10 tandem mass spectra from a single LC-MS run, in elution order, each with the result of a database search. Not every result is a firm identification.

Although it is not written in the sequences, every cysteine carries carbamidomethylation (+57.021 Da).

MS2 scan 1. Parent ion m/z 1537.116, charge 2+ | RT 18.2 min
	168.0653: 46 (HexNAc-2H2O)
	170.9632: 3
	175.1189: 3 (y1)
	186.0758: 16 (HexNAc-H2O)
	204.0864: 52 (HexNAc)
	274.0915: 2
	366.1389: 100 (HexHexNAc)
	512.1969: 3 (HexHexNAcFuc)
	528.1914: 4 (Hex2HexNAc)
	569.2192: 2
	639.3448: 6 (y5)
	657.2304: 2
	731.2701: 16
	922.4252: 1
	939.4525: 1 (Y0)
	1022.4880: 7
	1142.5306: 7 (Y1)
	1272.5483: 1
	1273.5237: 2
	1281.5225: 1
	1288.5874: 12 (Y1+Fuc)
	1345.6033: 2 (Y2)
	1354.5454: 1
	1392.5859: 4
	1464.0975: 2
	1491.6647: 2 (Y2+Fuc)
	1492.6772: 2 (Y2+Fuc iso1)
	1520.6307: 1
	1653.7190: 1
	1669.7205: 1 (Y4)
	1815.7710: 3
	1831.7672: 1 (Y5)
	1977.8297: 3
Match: AN(HexNAc5Hex6Fuc1)DTSYIR
ID confidence: high
Bond coverage: 2 of 7

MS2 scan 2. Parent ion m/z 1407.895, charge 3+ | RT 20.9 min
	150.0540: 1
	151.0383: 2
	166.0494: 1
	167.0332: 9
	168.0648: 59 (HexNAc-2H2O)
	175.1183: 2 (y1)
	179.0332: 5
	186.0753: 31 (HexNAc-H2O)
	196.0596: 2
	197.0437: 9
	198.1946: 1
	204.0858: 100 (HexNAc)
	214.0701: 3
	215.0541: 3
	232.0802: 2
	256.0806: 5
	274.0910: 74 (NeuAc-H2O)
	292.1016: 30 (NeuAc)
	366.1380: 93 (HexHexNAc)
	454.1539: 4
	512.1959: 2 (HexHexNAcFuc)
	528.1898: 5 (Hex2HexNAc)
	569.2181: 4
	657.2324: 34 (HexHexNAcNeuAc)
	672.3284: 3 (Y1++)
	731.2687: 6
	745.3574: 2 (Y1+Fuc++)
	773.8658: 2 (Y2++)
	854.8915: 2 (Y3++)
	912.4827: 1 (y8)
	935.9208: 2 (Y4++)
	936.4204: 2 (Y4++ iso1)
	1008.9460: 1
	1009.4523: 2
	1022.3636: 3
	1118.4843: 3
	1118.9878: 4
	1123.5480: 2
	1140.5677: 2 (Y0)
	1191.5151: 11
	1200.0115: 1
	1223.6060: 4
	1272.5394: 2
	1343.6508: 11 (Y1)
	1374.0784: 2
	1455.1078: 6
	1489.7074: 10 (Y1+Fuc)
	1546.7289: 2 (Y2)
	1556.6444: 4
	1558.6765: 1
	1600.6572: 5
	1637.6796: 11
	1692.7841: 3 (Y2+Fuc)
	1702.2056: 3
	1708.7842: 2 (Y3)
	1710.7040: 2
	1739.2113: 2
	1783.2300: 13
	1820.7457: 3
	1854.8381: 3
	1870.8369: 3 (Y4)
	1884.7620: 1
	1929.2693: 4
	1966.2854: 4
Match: NN(HexNAc6Hex7Fuc1NeuAc2)HTASILDR
ID confidence: high
Bond coverage: 2 of 9

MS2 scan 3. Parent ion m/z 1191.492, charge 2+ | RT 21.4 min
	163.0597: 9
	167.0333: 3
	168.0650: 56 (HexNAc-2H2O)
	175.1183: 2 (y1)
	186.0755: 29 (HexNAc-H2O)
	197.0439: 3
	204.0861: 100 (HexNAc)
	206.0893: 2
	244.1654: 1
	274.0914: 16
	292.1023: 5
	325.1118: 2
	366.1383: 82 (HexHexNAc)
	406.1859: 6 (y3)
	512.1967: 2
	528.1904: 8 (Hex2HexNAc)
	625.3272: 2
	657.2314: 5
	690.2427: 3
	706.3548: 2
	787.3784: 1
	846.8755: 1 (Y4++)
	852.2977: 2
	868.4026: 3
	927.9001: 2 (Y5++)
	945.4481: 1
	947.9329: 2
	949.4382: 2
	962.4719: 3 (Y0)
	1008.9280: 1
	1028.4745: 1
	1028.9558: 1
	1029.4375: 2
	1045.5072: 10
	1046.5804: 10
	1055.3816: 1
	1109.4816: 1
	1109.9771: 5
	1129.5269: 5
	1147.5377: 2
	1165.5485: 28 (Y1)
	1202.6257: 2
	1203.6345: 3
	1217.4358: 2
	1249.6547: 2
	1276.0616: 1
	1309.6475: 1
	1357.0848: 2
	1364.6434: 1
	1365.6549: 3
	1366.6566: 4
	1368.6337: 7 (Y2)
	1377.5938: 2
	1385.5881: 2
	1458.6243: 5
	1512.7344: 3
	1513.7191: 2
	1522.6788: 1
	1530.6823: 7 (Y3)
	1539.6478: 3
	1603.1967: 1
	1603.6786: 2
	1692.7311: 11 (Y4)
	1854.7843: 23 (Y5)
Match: NITLDCAR with an N-glycan of about 1420 Da, composition not settled
ID confidence: high

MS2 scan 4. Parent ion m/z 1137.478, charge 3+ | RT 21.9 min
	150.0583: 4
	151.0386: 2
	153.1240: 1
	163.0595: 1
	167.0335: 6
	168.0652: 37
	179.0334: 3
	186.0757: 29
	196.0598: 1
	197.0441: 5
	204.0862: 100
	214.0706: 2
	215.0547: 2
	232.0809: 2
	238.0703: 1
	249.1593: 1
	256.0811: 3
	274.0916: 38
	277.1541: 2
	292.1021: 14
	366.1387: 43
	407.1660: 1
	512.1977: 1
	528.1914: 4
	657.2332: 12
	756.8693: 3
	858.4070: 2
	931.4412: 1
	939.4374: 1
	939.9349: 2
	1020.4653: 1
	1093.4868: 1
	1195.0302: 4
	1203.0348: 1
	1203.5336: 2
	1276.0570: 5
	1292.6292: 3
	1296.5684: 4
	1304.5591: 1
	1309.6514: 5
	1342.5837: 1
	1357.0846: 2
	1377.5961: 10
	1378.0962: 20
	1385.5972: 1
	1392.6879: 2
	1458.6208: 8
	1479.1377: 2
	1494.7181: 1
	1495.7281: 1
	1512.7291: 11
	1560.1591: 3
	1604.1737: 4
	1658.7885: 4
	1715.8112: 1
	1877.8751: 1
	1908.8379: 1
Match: unidentified

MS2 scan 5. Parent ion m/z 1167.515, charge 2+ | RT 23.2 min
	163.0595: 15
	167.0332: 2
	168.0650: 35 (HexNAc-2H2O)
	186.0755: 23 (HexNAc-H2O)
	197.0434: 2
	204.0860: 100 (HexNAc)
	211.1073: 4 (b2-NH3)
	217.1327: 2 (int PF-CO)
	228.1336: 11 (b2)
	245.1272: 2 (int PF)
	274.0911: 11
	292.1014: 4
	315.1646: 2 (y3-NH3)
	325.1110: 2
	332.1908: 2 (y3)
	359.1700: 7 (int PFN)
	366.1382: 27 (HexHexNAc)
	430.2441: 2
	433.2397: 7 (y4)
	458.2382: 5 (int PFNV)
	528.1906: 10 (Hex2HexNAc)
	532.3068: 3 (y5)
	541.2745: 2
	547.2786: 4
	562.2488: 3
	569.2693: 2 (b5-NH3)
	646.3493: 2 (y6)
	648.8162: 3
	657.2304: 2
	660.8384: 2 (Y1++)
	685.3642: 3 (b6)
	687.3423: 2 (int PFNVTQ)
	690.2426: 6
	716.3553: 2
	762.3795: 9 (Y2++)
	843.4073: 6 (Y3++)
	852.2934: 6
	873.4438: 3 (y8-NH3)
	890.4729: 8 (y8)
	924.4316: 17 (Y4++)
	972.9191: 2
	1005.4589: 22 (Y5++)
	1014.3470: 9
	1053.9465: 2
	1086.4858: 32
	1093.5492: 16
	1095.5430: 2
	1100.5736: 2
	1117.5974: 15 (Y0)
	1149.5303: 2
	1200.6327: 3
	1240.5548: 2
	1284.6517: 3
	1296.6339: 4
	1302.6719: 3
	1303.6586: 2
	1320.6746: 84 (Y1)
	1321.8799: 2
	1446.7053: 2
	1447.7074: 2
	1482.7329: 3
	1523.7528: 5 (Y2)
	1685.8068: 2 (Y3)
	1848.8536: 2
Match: VQPFNVTQGK with an N-glycan of about 1216 Da, composition not settled
ID confidence: high

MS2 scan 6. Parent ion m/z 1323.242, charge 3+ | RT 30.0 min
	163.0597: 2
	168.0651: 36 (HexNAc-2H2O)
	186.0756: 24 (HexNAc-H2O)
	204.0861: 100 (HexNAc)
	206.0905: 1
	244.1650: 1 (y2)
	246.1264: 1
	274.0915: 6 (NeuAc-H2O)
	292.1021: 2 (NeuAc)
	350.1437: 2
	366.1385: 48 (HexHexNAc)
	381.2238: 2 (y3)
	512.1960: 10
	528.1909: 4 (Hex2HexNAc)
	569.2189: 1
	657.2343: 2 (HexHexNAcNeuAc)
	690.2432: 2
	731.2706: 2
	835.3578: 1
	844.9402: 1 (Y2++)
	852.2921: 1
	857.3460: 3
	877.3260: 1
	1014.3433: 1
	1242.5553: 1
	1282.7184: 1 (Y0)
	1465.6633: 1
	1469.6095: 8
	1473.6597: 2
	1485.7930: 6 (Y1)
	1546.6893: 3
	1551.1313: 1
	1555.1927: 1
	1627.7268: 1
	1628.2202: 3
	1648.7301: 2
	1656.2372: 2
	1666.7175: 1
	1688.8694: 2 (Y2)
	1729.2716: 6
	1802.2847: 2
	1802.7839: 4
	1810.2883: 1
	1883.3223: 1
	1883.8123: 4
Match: AEFNITLIHPK carrying about 2685 Da of N-glycan of unsettled composition
ID confidence: high

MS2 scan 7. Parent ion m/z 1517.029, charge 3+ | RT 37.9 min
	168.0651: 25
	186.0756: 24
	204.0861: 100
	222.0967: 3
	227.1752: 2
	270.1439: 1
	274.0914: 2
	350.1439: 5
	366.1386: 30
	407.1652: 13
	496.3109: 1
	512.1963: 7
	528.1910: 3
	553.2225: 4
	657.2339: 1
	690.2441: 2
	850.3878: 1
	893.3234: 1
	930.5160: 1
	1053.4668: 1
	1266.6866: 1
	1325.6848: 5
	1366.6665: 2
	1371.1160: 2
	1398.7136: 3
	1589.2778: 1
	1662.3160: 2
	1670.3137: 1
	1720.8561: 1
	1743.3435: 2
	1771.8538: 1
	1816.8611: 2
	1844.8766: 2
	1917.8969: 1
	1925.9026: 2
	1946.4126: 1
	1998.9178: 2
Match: no confident match

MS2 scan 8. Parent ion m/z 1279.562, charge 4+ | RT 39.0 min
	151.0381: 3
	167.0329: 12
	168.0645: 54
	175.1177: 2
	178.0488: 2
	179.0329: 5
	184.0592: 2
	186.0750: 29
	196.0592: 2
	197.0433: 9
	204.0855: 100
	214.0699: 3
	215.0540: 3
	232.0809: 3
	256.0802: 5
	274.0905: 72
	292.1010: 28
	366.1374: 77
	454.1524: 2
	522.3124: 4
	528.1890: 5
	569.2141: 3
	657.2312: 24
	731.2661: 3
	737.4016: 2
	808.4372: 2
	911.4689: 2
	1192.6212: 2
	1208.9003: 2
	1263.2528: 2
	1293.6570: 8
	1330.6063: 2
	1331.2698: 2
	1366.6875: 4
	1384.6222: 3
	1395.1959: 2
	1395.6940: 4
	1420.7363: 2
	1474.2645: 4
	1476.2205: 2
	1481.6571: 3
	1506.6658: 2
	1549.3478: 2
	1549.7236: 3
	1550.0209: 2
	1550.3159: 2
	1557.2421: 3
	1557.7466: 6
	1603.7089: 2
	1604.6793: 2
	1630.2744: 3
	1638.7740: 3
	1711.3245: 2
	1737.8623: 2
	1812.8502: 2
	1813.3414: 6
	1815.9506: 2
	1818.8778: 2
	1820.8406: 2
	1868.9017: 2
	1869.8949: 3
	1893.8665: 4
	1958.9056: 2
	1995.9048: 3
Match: none found

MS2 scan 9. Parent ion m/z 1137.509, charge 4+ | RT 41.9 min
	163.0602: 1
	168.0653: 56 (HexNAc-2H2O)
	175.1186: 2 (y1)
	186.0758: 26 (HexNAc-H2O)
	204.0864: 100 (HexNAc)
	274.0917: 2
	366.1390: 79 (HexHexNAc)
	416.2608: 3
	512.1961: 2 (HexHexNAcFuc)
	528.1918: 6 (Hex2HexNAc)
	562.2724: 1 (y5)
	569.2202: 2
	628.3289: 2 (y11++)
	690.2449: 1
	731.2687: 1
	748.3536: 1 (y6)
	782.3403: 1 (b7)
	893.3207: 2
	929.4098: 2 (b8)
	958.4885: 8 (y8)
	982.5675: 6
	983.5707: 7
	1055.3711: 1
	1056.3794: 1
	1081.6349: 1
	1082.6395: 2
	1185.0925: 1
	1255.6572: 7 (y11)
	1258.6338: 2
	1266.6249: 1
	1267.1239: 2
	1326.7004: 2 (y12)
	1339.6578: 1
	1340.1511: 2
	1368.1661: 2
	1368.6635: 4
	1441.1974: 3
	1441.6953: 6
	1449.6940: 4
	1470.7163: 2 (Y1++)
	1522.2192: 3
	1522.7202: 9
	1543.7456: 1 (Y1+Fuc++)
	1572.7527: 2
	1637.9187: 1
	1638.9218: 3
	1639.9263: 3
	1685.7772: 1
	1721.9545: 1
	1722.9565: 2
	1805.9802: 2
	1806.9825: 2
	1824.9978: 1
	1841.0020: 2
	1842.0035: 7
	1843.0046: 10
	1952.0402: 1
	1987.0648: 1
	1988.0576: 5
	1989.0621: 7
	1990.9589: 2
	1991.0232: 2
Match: NPNNDQVFPN(HexNAc5Hex4Fuc1)GTLAPSIPIWGGSWR
ID confidence: high
Bond coverage: 8 of 24

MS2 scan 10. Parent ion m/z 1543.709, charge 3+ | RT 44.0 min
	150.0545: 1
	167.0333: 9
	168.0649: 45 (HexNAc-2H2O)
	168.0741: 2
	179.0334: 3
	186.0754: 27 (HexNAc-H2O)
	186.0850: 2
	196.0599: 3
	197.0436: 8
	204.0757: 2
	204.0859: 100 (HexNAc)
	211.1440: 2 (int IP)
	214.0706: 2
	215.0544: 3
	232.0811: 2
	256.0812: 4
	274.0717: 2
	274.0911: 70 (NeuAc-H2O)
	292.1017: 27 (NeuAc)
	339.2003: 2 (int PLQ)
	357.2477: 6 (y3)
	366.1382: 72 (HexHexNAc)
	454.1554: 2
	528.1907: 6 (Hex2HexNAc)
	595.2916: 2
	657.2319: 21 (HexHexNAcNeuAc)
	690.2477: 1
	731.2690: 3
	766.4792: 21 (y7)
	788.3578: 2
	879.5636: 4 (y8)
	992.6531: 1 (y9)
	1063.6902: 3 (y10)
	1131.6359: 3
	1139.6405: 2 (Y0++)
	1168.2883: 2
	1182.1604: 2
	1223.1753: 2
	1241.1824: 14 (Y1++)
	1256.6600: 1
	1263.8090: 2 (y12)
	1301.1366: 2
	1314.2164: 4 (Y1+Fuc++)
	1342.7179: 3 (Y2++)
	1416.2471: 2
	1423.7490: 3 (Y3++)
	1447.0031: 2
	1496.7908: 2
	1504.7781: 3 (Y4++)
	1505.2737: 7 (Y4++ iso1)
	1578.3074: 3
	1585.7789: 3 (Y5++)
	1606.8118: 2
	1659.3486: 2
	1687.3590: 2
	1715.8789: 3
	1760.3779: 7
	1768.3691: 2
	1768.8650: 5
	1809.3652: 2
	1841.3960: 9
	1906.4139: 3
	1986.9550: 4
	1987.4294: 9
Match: IYSN(HexNAc4Hex5Fuc1NeuAc2)HSALESLALIPLQAPLK
ID confidence: high
Bond coverage: 6 of 20

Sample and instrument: Proteolysis was carried out with trypsin. Fragmentation by HCD.